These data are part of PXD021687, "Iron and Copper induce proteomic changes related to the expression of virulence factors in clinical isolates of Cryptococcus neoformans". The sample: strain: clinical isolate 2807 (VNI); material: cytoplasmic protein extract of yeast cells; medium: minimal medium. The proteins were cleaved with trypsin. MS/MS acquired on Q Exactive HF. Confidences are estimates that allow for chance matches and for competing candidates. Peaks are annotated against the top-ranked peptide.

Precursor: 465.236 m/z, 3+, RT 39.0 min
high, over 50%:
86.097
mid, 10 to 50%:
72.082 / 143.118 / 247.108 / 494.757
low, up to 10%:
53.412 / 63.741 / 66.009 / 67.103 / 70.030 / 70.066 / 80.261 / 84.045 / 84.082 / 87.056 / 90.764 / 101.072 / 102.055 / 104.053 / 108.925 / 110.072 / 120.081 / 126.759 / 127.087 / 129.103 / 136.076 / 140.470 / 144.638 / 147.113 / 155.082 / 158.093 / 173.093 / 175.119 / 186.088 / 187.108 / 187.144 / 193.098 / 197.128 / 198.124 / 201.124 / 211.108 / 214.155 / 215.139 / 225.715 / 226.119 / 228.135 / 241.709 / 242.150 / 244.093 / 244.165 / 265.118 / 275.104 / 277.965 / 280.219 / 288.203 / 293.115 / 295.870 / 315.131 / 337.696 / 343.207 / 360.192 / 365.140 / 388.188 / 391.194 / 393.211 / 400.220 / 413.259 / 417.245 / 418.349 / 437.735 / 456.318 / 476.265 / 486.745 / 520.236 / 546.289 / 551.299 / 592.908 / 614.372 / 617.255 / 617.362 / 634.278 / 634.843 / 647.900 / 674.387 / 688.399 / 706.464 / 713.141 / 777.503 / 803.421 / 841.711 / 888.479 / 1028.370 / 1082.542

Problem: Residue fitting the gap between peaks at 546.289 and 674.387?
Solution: Measured gap 128.098 versus residue mass 128.095: a match to lysine (K).

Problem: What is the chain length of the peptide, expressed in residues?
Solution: 11 residues.

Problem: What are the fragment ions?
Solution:
175.119 y1
288.203 y2
417.245 y3
546.289 y4
674.387 y5
337.696 y5^2
803.421 y6
437.735 y7^2
494.757 y8^2
551.299 y9^2
293.115 b2
520.236 b4
158.093 y1-17
400.220 y3-17
393.211 y6-18^2
275.104 b2-18
388.188 b3-18
102.055 a1
265.118 a2
186.088 NA internal
228.135 LN internal
315.131 NAE internal
84.045 imm E-18
84.082 imm K-17
86.097 imm L/I
87.056 imm N
136.076 imm Y

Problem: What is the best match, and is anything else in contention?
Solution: EYLNAEKEEIR - 99%

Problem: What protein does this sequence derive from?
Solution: Large subunit ribosomal protein L7e (CNAG_00656, J9VM66), residues 61 to 71.

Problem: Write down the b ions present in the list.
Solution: b2 and b4.

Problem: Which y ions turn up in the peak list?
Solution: y1, y2, y3, y4, y5, y6, y7, y8 and y9.

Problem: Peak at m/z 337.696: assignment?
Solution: m/z 337.696 is identified as y5^2, representing the last 5 residues (KEEIR), charge 2+.